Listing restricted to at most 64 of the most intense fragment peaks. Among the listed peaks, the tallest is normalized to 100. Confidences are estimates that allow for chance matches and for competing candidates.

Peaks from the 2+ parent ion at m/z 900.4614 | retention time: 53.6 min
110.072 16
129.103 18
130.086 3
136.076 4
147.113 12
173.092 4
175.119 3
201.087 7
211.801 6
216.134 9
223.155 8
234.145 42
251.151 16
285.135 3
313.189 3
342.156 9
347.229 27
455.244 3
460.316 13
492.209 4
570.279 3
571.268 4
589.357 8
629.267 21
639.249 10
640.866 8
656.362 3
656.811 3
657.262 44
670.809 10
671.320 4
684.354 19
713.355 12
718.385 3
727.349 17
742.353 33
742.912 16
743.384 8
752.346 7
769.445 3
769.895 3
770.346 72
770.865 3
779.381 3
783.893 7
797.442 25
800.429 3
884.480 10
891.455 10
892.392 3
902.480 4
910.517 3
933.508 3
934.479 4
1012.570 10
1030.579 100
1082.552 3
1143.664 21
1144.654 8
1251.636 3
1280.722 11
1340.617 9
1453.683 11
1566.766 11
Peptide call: AEN(+0.98)GFHLPSKEEILSK 0.99
PTMs: deamidation on N3
Molecular formula: C80H126N20O27
Monoisotopic mass: 1798.9101 Da
Mass error: -1.0 ppm
Matched intensity: 83%
Cleavages seen: 10 of 15
From protein: Aminotransferase (aspB, Q18BK6)
Residues: 143-158
Species: Clostridioides difficile
Order not fixed by the main ion series: A1-E2, G4-F5, P8-E11
Peak assignments: [(147.113, "y1"), (234.145, "y2"), (347.229, "y3"), (460.316, "y4"), (589.357, "y5"), (1030.579, "y9"), (1143.664, "y10"), (1280.722, "y11"), (640.866, "y11++"), (742.912, "y13++"), (800.429, "y14++"), (201.087, "b2"), (657.262, "b6"), (770.346, "b7"), (1340.617, "b12"), (670.809, "b12++"), (1453.683, "b13"), (727.349, "b13++"), (1566.766, "b14"), (783.893, "b14++"), (129.103, "y1-H2O"), (130.086, "y1-NH3"), (216.134, "y2-H2O"), (1012.570, "y9-H2O"), (639.249, "b6-H2O"), (173.092, "a2"), (629.267, "a6"), (742.353, "a7"), (891.455, "precursor-H2O++"), (223.155, "int. HL-CO"), (251.151, "int. HL"), (285.135, "int. FH"), (313.189, "int. PSK"), (342.156, "int. GFH"), (455.244, "int. GFHL"), (571.268, "int. PSKEE"), (684.354, "int. PSKEEI"), (110.072, "imm. H")]

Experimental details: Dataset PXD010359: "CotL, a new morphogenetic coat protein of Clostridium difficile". Sample origin: Clostridioides difficile 630. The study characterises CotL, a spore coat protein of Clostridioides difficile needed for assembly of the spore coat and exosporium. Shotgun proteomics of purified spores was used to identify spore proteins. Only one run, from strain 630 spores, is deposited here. Experimental condition: strain: 630; material: spores; extract: total spore proteins, urea 8 M. The proteins underwent trypsin digestion. Instrument: Q Exactive HF (fragmentation by HCD).